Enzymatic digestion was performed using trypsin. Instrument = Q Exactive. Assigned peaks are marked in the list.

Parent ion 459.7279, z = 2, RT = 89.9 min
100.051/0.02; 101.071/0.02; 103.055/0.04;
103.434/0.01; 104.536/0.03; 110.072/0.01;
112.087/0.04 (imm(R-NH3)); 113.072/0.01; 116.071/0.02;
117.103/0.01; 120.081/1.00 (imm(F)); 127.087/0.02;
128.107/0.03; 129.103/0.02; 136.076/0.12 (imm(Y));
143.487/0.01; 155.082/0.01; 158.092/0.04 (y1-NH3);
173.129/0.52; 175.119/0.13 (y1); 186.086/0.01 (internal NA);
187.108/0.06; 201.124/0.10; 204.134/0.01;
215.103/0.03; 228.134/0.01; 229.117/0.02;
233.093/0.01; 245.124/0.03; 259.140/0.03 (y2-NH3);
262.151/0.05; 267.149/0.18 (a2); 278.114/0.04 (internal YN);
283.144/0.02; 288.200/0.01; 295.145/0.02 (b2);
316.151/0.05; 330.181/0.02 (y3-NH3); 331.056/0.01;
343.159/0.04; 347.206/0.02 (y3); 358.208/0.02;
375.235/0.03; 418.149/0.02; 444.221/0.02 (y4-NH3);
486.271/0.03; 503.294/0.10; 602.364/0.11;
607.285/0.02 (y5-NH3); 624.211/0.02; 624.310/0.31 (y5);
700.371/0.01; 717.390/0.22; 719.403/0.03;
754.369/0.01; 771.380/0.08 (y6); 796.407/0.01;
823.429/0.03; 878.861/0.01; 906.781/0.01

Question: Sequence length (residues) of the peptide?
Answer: Number of residues: 7.

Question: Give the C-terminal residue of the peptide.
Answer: Arginine, i.e. R.

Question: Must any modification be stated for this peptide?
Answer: None.

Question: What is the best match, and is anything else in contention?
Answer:
1. FFYNATR | 95%
Another precursor seems to contribute: SLDVQISR, 2+, precursor 459.26. Ions: b2 201.12, y2 262.15, b3 316.15, y3 375.24, y4 503.29, y5 602.36, y6 717.39